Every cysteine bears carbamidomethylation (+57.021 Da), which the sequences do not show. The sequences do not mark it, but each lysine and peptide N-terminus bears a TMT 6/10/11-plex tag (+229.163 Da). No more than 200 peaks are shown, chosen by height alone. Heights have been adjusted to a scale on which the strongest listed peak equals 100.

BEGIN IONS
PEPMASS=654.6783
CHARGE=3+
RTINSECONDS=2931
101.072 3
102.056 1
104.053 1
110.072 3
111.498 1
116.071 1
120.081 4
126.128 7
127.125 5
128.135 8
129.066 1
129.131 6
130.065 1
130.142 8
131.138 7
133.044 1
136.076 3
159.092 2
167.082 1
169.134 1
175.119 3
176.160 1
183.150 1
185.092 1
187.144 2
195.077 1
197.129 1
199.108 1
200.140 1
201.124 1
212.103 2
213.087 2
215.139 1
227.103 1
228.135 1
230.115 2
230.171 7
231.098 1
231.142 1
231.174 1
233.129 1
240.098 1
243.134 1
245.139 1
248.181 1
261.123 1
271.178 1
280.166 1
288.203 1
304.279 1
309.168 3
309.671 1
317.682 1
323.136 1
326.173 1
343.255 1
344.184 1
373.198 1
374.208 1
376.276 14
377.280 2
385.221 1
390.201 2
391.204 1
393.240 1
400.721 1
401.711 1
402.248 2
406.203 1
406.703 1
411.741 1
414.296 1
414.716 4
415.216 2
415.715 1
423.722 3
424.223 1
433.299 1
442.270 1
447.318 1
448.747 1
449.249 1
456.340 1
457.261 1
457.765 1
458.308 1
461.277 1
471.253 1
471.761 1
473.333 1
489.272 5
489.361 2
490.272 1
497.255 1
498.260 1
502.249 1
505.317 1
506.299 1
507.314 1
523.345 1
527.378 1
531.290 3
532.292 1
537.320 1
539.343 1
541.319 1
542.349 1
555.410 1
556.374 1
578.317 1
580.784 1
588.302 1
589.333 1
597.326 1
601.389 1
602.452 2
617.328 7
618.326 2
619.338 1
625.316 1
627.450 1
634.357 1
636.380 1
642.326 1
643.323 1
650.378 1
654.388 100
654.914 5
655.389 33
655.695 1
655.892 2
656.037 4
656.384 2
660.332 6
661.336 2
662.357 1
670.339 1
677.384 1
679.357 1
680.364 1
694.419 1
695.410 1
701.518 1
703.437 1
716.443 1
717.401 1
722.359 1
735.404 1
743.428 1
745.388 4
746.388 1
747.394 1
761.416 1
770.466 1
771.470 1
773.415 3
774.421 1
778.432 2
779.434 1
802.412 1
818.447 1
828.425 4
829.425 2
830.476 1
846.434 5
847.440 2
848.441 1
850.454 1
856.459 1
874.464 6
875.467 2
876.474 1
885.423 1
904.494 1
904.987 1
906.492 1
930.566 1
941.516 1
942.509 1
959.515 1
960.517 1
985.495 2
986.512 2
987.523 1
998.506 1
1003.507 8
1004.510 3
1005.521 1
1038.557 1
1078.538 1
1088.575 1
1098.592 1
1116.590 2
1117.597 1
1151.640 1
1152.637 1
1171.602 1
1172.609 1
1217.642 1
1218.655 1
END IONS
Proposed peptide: CVQQTIETIEENIR (99%)
PTMs: only the fixed ones | Theoretical neutral mass: 1961.0091 Da | Backbone bonds with an ion: 13 of 13 | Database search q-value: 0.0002 | From protein: Endoplasmic reticulum aminopeptidase 1 (Erap1, Q9JJ22) | Residues: 896-909
Assigned peaks: 101.072 is imm Q; 102.056 is imm E; 126.128 is reporter ion; 127.125 is reporter ion; 128.135 is reporter ion; 129.131 is reporter ion; 130.142 is reporter ion; 131.138 is reporter ion; 133.044 is imm C(cam); 175.119 is y1; 230.171 is whole tag; 231.174 is whole tag M+1; 271.178 is y2-NH3; 288.203 is y2; 326.173 is int. TIE-H2O; 344.184 is int. TIE; 385.221 is y3-NH3; 390.201 is b1; 391.204 is b1 M+1; 402.248 is y3; 461.277 is a2; 471.253 is b2-H2O; 489.272 is b2; 490.272 is b2 M+1; 531.290 is y4; 532.292 is y4 M+1; 589.333 is a3; 617.328 is b3; 618.326 is b3 M+1; 642.326 is y5-H2O; 643.323 is y5-H2O M+1; 660.332 is y5; 661.336 is y5 M+1; 745.388 is b4; 746.388 is b4 M+1; 747.394 is b4 M+2; 773.415 is y6; 774.421 is y6 M+1; 828.425 is b5-H2O; 829.425 is b5-H2O M+1; 846.434 is b5; 847.440 is b5 M+1; 848.441 is b5 M+2; 856.459 is y7-H2O; 874.464 is y7; 875.467 is y7 M+1; 876.474 is y7 M+2; 941.516 is b6-H2O; 959.515 is b6; 960.517 is b6 M+1; 985.495 is y8-H2O; 1003.507 is y8; 1004.510 is y8 M+1; 1005.521 is y8 M+2; 1098.592 is y9-H2O; 1116.590 is y9; 1117.597 is y9 M+1; 1171.602 is b8-H2O; 1172.609 is b8-H2O M+1; 1217.642 is y10; 1218.655 is y10 M+1

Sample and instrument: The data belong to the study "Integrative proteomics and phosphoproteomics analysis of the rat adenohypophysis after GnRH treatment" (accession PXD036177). Sample source (organism): Rattus norvegicus. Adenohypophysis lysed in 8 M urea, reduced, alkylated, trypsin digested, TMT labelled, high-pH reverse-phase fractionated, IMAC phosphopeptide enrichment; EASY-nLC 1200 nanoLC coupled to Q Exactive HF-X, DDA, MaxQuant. Sample details: material: adenohypophysis; multiplexed conditions: negative control and GnRH (gonadorelin) treated. Peptides were generated by digestion with trypsin. Fragmentation = HCD.